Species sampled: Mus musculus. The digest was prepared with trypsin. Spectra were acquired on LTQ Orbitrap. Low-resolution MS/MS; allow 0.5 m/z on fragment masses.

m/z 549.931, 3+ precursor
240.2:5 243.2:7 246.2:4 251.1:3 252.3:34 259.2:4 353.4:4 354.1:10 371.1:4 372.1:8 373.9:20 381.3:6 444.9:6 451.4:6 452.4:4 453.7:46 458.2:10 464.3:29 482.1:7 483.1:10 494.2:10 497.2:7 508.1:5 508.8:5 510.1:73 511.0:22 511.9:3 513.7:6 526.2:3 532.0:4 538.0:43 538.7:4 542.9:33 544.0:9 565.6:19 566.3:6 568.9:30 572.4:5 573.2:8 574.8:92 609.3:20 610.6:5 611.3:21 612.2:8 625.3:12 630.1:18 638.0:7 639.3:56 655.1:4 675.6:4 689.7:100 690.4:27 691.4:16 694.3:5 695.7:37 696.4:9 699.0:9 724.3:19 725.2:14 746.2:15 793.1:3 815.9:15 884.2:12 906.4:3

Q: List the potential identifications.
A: QELEEIC[Carbamidomethyl]HDLEAR[Label:13C(6)] 99%

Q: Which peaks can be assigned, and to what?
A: y2+ +AR[Label:13C(6)] at 252.3; y3+ +E at 381.3; y4+ +L at 494.2; y5+ +D at 609.3; y6+ +H at 746.2; y6++ at 373.9; y7+ +C[Carbamidomethyl] at 906.4; y7++ at 453.7; y8++ +I at 510.1; y9++ +E at 574.8; y10++ +E at 639.3; y11++ +L at 695.7; y11+++ at 464.3; b3+ +QEL at 371.1; b6++ +EEI at 372.1; b11++ at 699.0; b3-NH3+ at 354.1; b4-H2O+ at 482.1; b4-NH3+ at 483.1; b5-H2O+ at 611.3; b6-H2O+ at 724.3; b9-H2O++ at 568.9; b10-H2O++ at 625.3

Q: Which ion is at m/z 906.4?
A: The peak at m/z 906.4 is the ion y7+, which here means the last 7 residues (CHDLEAR), charge 1+.

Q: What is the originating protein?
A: Myosin-9 (Myh9, Q8VDD5), residues 911 to 923.

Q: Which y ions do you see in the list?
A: y2, y3, y4, y5, y6, y7, y8, y9, y10 and y11.